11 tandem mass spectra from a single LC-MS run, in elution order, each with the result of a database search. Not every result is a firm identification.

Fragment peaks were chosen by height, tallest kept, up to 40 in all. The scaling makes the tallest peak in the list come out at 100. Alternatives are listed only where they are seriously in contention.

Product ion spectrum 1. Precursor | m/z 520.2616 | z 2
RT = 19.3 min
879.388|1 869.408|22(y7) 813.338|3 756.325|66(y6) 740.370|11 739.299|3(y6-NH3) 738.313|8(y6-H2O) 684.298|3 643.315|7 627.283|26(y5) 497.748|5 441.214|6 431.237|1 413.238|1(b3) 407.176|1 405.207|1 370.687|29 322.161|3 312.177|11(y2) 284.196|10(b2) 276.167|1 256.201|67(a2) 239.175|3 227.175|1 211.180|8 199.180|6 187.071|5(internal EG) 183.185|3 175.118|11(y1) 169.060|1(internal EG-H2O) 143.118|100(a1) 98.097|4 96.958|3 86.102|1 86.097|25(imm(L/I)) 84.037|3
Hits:
#1 (cam)-LLEGEEHR, probability 0.75
#2 something unlisted, probability 0.25

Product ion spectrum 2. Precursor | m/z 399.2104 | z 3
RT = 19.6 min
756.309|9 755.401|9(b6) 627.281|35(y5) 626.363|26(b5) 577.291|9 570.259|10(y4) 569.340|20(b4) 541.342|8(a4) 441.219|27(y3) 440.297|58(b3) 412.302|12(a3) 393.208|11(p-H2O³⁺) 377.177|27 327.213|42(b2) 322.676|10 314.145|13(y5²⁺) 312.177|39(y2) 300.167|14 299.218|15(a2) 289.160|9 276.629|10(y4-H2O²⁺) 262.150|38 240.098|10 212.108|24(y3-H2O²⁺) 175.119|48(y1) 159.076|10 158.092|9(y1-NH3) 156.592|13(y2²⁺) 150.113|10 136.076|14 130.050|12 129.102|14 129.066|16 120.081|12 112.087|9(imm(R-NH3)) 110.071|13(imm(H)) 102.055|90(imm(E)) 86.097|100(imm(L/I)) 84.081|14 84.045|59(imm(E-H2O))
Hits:
#1 (cam)-RLLEGEEHR, probability 0.70
#2 something unlisted, probability 0.30

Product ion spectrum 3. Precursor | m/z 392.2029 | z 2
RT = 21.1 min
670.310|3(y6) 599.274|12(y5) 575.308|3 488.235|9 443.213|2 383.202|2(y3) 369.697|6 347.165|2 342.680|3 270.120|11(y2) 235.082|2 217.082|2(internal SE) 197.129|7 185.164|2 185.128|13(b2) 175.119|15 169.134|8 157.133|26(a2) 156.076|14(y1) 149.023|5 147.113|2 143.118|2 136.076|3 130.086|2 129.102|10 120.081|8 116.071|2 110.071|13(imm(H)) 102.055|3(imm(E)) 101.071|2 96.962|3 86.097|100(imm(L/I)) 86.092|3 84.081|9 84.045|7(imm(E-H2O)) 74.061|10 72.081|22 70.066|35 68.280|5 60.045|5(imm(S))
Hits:
#1 LASELNH, probability 0.95
Chemical formula: C33H54N10O12; Error: -1.3 ppm; Residues the ladder does not order: S3-E4

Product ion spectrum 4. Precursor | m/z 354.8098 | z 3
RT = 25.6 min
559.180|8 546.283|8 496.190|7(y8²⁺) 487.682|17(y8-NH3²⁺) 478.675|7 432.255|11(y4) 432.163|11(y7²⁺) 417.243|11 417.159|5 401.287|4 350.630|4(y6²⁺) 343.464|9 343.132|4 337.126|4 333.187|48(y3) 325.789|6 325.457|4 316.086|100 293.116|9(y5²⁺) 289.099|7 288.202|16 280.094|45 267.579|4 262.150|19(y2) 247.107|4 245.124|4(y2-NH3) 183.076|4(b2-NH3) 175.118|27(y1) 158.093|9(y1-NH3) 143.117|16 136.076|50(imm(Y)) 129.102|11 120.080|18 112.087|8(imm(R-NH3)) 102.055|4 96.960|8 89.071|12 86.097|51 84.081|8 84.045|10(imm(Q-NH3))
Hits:
#1 AQYDDVASR with a calcium ion in place of two protons (+37.947 Da); the site is not settled, probability 0.90
Protein: Keratin, type II cuticular Hb5 (KRT85, P78386); Position in protein: 297-305

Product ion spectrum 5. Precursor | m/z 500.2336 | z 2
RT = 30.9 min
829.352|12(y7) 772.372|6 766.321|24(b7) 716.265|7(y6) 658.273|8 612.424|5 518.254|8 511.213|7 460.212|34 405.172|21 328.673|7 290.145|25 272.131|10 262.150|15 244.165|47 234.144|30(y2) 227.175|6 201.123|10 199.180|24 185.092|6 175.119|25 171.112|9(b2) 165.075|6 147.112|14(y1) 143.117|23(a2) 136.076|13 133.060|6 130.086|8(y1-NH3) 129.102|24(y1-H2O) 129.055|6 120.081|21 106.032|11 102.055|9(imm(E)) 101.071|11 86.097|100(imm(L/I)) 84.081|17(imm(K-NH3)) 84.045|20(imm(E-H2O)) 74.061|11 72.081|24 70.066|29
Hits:
#1 GLLESEDSK plus a sodium ion in place of a proton (+21.982 Da), site not determined, probability 0.90
Protein: Keratin, type I cuticular Ha5 (KRT35, Q92764); Position in protein: 399-407

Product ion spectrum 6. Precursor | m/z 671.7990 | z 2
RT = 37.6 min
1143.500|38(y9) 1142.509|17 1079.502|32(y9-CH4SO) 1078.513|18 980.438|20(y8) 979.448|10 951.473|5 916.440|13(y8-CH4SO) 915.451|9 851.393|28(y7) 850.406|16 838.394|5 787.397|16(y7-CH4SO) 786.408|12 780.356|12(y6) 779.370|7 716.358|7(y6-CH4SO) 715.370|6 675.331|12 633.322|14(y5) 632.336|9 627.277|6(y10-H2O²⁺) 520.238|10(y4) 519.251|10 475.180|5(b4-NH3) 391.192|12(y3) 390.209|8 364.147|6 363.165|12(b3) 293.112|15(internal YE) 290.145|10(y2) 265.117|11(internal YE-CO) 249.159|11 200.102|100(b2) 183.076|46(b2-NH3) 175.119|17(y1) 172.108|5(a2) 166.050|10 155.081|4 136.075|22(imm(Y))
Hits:
#1 AQYEAM(ox)LETN(deam)R, probability 0.98
Chemical formula: C55H87N15O22S; Error: -2.7 ppm; Protein: Keratin, type I cuticular Ha8 (KRT38, O76015); Position in protein: 278-288; Residues the ladder does not order: A1-Q2

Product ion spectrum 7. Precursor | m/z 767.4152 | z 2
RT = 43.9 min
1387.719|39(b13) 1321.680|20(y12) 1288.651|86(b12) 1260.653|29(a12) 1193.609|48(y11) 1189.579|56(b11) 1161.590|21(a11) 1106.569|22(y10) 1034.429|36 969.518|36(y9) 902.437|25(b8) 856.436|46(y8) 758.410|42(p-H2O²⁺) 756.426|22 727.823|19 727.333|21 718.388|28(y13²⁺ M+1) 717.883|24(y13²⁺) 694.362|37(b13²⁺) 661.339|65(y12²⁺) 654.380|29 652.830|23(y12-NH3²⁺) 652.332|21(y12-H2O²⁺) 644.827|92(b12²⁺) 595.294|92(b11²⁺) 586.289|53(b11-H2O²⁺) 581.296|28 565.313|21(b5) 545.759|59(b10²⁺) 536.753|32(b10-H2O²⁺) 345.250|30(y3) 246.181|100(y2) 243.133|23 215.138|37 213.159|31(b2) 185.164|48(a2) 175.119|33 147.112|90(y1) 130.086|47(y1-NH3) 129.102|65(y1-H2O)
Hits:
#1 VLQSHISDTSVVVK, carrying a sodium ion in place of a proton (+21.982 Da) at an undetermined site, probability 0.90

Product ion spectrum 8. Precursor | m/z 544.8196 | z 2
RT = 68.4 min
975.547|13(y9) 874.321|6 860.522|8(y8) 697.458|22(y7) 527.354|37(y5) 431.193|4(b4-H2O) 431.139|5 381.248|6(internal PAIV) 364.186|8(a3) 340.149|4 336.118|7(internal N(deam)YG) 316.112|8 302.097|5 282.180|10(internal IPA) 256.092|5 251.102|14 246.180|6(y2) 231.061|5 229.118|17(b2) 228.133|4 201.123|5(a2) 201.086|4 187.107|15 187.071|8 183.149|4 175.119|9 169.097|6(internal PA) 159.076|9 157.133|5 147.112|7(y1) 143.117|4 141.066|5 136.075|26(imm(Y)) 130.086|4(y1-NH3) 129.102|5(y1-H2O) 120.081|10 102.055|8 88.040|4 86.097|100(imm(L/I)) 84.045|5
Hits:
#1 LN(deam)YGIPAIVK, probability 0.99
Chemical formula: C52H85N11O14; Error: -2.8 ppm; Protein: Junction plakoglobin (JUP, P14923); Position in protein: 478-487; Residues the ladder does not order: G4-I5, P6-I8

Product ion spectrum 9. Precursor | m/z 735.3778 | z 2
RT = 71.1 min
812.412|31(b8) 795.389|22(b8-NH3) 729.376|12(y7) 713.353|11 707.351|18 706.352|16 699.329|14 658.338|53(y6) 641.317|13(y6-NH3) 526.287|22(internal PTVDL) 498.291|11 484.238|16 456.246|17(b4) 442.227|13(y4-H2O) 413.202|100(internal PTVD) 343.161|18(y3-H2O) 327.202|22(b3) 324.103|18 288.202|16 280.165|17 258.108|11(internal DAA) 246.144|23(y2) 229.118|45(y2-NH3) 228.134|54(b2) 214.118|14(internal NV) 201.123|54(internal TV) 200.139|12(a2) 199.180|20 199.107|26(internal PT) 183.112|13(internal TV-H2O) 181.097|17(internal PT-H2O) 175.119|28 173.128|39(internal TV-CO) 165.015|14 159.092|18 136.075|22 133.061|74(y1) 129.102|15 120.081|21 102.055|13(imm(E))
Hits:
#1 LNVEVDAAPTVDLN, probability 0.99
Chemical formula: C63H104N16O24; Error: +0.1 ppm; Residues the ladder does not order: L1-N2, V5-A7, P9-D12

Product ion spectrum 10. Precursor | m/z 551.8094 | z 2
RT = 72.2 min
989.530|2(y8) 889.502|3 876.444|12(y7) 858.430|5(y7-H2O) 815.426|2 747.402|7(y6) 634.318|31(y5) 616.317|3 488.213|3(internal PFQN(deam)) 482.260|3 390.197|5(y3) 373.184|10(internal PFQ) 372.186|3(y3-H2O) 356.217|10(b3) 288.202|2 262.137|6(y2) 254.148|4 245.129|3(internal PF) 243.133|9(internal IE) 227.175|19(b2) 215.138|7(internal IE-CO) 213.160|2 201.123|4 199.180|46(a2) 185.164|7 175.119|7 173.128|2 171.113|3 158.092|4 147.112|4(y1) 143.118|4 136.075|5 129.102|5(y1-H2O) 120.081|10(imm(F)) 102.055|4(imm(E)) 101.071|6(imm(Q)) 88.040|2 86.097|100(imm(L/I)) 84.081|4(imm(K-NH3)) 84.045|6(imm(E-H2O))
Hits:
#1 IIELPFQN(deam)K, probability 0.95
Chemical formula: C52H83N11O15; Error: -2.5 ppm; Protein: Serpin B5 (SERPINB5, P36952); Position in protein: 216-224; Residues the ladder does not order: P5-F6

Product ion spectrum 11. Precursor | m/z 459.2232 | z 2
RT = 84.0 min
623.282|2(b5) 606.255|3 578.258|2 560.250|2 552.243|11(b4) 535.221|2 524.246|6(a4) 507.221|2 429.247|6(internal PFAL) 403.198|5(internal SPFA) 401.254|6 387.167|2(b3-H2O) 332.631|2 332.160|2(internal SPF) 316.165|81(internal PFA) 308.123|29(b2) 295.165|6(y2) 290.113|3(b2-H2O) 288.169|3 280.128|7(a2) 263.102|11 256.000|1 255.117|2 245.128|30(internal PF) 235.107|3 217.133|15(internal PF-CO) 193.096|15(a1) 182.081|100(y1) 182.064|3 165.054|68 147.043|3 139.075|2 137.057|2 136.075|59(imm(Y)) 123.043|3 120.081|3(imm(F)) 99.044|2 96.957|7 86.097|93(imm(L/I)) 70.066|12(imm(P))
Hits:
#1 (cam)-YSPFALY, probability 0.50
#2 something unlisted, probability 0.50

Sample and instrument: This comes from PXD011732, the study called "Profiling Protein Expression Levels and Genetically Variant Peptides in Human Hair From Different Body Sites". Species: Homo sapiens. The proteins had been digested by trypsin. Instrument: Q Exactive; fragmentation: HCD.